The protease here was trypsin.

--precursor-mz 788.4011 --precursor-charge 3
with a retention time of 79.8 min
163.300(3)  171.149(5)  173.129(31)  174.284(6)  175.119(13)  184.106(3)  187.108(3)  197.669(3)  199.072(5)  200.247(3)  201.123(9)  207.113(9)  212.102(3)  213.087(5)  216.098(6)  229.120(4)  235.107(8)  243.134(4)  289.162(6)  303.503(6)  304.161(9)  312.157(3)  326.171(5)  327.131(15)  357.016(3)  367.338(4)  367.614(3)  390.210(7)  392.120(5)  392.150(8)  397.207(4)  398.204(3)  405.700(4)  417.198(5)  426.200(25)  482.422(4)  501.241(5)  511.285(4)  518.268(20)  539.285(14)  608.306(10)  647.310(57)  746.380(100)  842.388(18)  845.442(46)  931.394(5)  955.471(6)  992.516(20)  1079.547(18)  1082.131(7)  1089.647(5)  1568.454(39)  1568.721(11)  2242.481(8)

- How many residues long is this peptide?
  21 residues in total.

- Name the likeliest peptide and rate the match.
    SLPDNVLTSDLESFVVEQTNR (90%)

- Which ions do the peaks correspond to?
  173.129  a2
175.119  y1
201.123  b2
207.113  internal-SF-CO
213.087  internal-PD
216.098  internal-TN
229.120  internal-DL
235.107  internal-SF
243.134  internal-LE
289.162  y2
326.171  internal-LPD
327.131  internal-PDN
390.210  y3
417.198  internal-LTSD
426.200  internal-PDNV
501.241  y4-NH3
518.268  y4
539.285  internal-PDNVL
608.306  b6-H2O
647.310  y5
746.380  y6
845.442  y7
992.516  y8
1079.547  y9

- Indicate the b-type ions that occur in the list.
  b2.